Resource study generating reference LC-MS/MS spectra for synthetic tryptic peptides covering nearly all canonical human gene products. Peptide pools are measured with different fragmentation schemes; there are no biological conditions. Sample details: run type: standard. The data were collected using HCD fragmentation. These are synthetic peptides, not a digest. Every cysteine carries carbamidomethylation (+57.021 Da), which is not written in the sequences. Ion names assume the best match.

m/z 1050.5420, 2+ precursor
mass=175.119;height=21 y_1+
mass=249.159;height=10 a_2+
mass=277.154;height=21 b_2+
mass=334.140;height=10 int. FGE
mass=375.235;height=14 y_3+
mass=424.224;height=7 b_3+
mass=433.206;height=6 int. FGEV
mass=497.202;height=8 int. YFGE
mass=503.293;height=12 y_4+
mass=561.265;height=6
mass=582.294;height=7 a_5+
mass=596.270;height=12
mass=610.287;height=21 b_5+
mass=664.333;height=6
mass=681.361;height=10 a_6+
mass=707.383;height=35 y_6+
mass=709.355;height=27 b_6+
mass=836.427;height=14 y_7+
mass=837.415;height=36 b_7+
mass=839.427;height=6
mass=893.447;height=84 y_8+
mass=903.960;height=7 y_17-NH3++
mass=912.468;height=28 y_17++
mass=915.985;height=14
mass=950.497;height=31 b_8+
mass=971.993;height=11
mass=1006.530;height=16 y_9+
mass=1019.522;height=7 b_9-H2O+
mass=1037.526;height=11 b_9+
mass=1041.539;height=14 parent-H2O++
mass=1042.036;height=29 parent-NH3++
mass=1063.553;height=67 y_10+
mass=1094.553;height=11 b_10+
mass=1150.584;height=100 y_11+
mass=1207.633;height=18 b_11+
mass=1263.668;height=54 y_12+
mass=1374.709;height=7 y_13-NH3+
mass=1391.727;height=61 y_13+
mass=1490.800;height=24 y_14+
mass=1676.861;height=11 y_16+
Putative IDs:
* IYFGEVQLSGLGEGFQTVR (near certain)
Mods: none | Formula: C96H146N24O29 | Cleavages seen: 14 of 18 | Observed mass: 2099.069 Da